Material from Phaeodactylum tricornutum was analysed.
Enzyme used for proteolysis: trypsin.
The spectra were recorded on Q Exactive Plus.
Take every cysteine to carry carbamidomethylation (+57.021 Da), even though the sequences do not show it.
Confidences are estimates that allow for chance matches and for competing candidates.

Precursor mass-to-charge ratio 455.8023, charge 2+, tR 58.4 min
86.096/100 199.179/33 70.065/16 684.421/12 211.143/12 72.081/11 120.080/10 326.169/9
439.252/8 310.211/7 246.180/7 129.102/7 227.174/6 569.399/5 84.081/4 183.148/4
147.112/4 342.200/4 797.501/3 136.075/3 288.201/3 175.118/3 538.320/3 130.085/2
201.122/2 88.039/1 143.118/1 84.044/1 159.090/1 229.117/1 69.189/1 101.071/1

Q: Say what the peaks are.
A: imm(P) = 70.065, imm(V) = 72.081, imm(K-NH3) = 84.081, imm(L/I) = 86.096, imm(D) = 88.039, y1-H2O = 129.102, y1-NH3 = 130.085, y1 = 147.112, int(LP-CO) = 183.148, a2 = 199.179, int(LD-CO) = 201.122, int(LP) = 211.143, b2 = 227.174, int(LD) = 229.117, y2 = 246.180, int(PLV) = 310.211, int(DLP) = 326.169, b3 = 342.200, int(LDLP) = 439.252, y5 = 569.399, y6 = 684.421, y7 = 797.501

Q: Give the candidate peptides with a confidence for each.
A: LLDLPLVK
Assignment confidence: 99%